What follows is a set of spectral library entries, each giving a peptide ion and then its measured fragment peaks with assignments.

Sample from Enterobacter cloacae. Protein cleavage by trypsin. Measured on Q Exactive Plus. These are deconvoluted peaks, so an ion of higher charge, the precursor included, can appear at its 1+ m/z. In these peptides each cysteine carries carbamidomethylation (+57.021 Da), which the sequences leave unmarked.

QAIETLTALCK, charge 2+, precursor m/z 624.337
87.10;53,
101.07;165 = a1,
102.06;98 = imm E,
110.07;72,
120.08;255,
127.09;59,
129.10;172 = y1-H2O,
130.09;87 = y1-NH3,
132.08;28,
133.04;108 = imm C(cam),
136.08;57,
143.12;30,
147.11;153 = y1,
154.10;142,
155.08;192,
157.13;49 = int AI-CO,
161.09;70,
172.11;283 = a2,
175.12;95,
182.09;314 = b2-H2O,
183.08;68 = b2-NH3,
185.13;45 = int AI,
187.14;57 = int TL-CO,
189.09;31,
191.12;32,
200.10;330 = b2,
201.12;36,
205.10;71,
213.09;71 = int ET-H2O,
215.14;92 = int TL,
219.11;51,
228.10;41,
228.13;44,
231.10;33 = int ET,
234.15;48,
243.11;48,
243.13;105 = int IE,
249.16;26,
268.17;221,
274.12;57 = int LC,
277.16;53,
289.13;44 = y2-H2O,
290.12;38 = y2-NH3,
295.18;96 = b3-H2O,
296.16;212 = b3-NH3,
307.14;609 = y2,
313.19;185 = b3,
326.17;60 = int IET-H2O,
344.18;42 = int IET,
347.23;56,
361.20;54,
387.21;36,
396.72;34,
409.21;29,
420.23;240 = y3,
424.22;72 = b4-H2O,
425.21;54 = b4-NH3,
480.25;59,
491.27;305 = y4,
498.25;59,
508.24;105,
525.27;32 = b5-H2O,
526.25;65 = b5-NH3,
592.31;539 = y5,
606.33;55,
611.34;69,
614.32;28,
620.32;61,
629.36;43,
638.35;52 = b6-H2O,
643.37;127,
669.35;75,
686.38;466,
705.40;294 = y6,
707.35;30,
721.38;86,
729.35;77,
739.40;40 = b7-H2O,
764.37;178,
788.43;29 = y7-H2O,
793.42;30,
806.45;583 = y7,
810.43;132 = b8-H2O,
814.43;44,
828.42;50,
885.46;33,
893.43;37,
911.44;126,
912.46;55,
915.45;68,
917.48;171 = y8-H2O,
923.53;67 = b9-H2O,
928.47;97,
935.49;631 = y8,
1024.52;55,
1048.57;413 = y9,
1050.56;27,
1083.55;34 = b10-H2O,
1119.61;46 = y10,
1229.66;999
ID confidence: almost certain, 99%

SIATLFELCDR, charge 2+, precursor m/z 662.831
101.07;14,
102.06;17 = imm E,
104.05;12,
110.07;46,
115.09;17,
120.08;133 = imm F,
127.09;45,
128.11;17,
129.10;60,
130.09;30,
136.08;46,
143.12;35,
145.10;33 = int AT-CO,
147.11;29,
155.08;17 = int AT-H2O,
157.13;12,
159.09;13,
159.11;17,
171.11;42,
173.09;82 = int AT,
173.13;764 = a2,
175.12;197 = y1,
183.15;11,
185.09;12,
185.17;14,
186.09;11,
187.11;11,
187.14;61 = int TL-CO,
197.13;43 = int TL-H2O,
199.18;14,
201.12;470 = b2,
203.10;12,
215.14;40 = int TL,
226.12;22,
233.17;26 = int LF-CO,
235.11;12,
239.11;25,
240.17;73,
242.15;15,
254.15;27 = b3-H2O,
261.16;42 = int LF,
268.17;93 = int IAT-H2O,
272.16;145 = b3,
277.12;25 = int FE,
284.16;28,
286.18;19 = int IAT,
290.15;23 = y2,
310.15;29,
327.20;10,
328.18;34,
337.19;49,
345.22;14 = a4,
355.20;201 = b4-H2O,
373.21;90 = b4,
379.24;10,
390.20;15 = int LFE,
397.25;15,
423.26;15,
433.15;23 = y3-NH3,
440.28;34,
450.18;98 = y3,
450.27;47,
458.30;13,
468.28;58 = b5-H2O,
506.27;16,
546.23;19 = y4-NH3,
549.24;17,
563.26;230 = y4,
615.35;10 = b6-H2O,
621.30;34,
674.29;39 = y5-H2O,
692.30;324 = y5,
768.38;12,
822.35;13 = y6-NH3,
839.37;999 = y6,
875.49;23 = b8,
883.41;10,
917.44;11,
952.46;368 = y7,
1009.49;10,
1035.49;14 = y8-H2O,
1053.51;370 = y8,
1106.53;168 = y9-H2O,
1124.54;592 = y9,
1477.73;20
ID confidence: almost certain, 99%

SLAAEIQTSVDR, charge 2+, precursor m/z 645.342
101.07;74 = imm Q,
102.06;86 = imm E,
104.05;37,
110.07;157,
115.09;61,
120.08;428,
127.09;80,
129.07;39,
129.10;162,
130.09;38,
133.04;88,
136.08;261,
143.08;104,
147.11;64,
155.12;59,
157.13;127,
159.09;46,
170.09;40,
173.13;640 = a2,
175.12;379 = y1,
183.11;101 = b2-H2O,
185.13;82,
200.14;569,
201.09;77,
201.12;486 = b2,
212.10;76,
215.14;41,
218.10;60,
219.15;413,
228.13;214,
244.09;69,
246.09;74,
247.14;189,
249.10;82,
262.12;123,
272.12;150 = int AAE,
272.16;366 = b3,
288.20;68,
290.15;37 = y2,
325.19;44 = b4-H2O,
343.20;94 = b4,
361.18;371,
385.21;46 = int LAAE,
391.20;64,
392.18;42,
446.27;74,
453.20;52,
454.23;95 = b5-H2O,
472.24;76 = b5,
476.25;201,
496.30;38,
506.22;76,
513.32;999,
524.23;39,
542.24;40,
573.29;85,
577.29;324 = y5,
628.34;39,
641.41;75,
647.34;40,
648.34;44,
652.35;46,
667.40;58,
670.34;744,
684.42;100,
687.34;63 = y6-H2O,
688.33;129 = y6-NH3,
705.35;509 = y6,
719.34;53,
749.36;99,
755.46;138,
770.45;52,
781.43;128,
783.43;182,
798.46;290,
803.44;37,
813.46;87,
818.44;476 = y7,
874.49;37,
886.49;64,
898.45;153,
912.47;73,
929.49;215,
947.48;405 = y8,
983.50;43 = b10-NH3,
1000.54;298 = b10,
1018.51;472 = y9,
1026.51;134,
1043.54;286,
1061.51;228,
1089.55;443 = y10,
1130.57;47,
1147.60;141,
1158.57;53,
1183.58;74,
1184.54;37,
1201.58;68,
1229.64;68,
1246.68;176,
1288.73;334
ID confidence: highly likely, 90%

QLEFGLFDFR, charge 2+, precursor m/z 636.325
101.07;57 = a1,
102.06;169 = imm E,
120.08;340 = imm F,
129.07;31,
130.05;12,
136.08;14,
141.07;27,
143.12;24 = int GL-CO,
158.09;22 = y1-NH3,
169.13;26,
171.11;22 = int GL,
175.12;103 = y1,
190.10;11,
196.14;266,
197.13;307,
205.10;18 = int FG,
214.16;317 = a2,
224.14;193 = b2-H2O,
225.12;134 = b2-NH3,
231.11;40,
242.15;118 = b2,
243.13;13 = int LE,
249.12;26 = int EF-CO,
259.11;31 = int EF-H2O,
263.10;16 = int FD,
277.12;32 = int EF,
305.16;46 = y2-NH3,
318.18;21 = int FGL,
322.19;999 = y2,
326.17;33,
334.14;25 = int EFG,
353.18;120 = b3-H2O,
354.17;140 = b3-NH3,
371.19;103 = b3,
376.19;11 = int LFD,
401.22;16,
420.19;15 = y3-NH3,
429.21;12,
433.21;18 = int GLFD,
437.21;98 = y3,
455.23;23,
472.26;11,
473.24;22,
483.23;15,
500.25;26 = b4-H2O,
501.24;54 = b4-NH3,
530.26;10,
540.25;11,
552.28;13,
557.27;25 = b5-H2O,
558.26;76 = b5-NH3,
567.26;20 = y4-NH3,
580.28;15,
584.28;250 = y4,
642.36;14,
670.36;30 = b6-H2O,
697.37;142 = y5,
737.36;15 = y6-NH3,
754.39;664 = y6,
817.43;12 = b7-H2O,
823.44;14,
884.44;14 = y7-NH3,
901.46;568 = y7,
932.45;160 = b8-H2O,
1012.49;102 = y8-H2O,
1030.50;617 = y8,
1143.59;69 = y9,
1253.63;288
ID confidence: almost certain, 99%